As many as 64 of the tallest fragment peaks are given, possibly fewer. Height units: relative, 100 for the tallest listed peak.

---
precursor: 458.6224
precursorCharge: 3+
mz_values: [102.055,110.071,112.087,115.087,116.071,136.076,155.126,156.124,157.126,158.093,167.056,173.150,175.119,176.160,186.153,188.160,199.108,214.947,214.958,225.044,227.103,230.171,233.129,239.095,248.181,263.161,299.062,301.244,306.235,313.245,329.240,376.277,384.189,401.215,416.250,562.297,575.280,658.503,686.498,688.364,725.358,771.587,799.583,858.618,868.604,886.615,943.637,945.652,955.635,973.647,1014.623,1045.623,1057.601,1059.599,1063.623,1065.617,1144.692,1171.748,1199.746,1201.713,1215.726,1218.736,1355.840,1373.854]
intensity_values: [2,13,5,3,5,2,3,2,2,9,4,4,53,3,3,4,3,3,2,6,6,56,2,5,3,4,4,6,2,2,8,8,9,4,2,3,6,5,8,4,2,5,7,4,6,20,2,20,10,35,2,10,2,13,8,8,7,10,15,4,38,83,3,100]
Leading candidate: (+229.16)-VK(+229.16)LSSPER
ID confidence: confident
Modified residues: a TMT 6/10/11-plex tag on the N-terminus and a TMT 6/10/11-plex tag on K2 | Chemical formula: C55[13C]8H110N14[15N]2O17 | Theoretical neutral mass: 1372.8444 Da | Precursor mass error: +0.7 ppm | Explained intensity: 60% | From protein: Coatomer subunit epsilon (COPE, O14579) | Position in protein: 41-48 | Species: Homo sapiens | Observed mass: 1372.845 Da | Order taken from the database: P6-E7
Matched peaks:
1373.854,precursor
230.171,whole tag
175.119,y1
973.647,b5
945.652,a5
886.615,b4
1199.746,b7
1171.748,a7
1045.623,y7
955.635,b5-H2O
384.189,y3-NH3
158.093,y1-NH3
686.498,b2
329.240,b1
799.583,b3
868.604,b4-H2O
301.244,a1
575.280,y5
771.587,a3
112.087,imm R-NH3
658.503,a2
688.364,y6
401.215,y3
858.618,a4
102.055,imm E

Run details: Biological source: Homo sapiens. The sample: strain: iPSC line with NKX2-1 GFP and SFTPC tdTomato reporters; material: iPSC-derived alveolar epithelial type 2 cells; genotype: doxycycline-inducible KRAS G12D in AAVS1; extract: whole proteome; tmt mix: doxycycline vs vehicle. The peptides come from proteins digested with trypsin. These spectra were measured on Q Exactive HF-X. Fragment peaks have been charge-reduced to 1+ wherever their charge could be determined.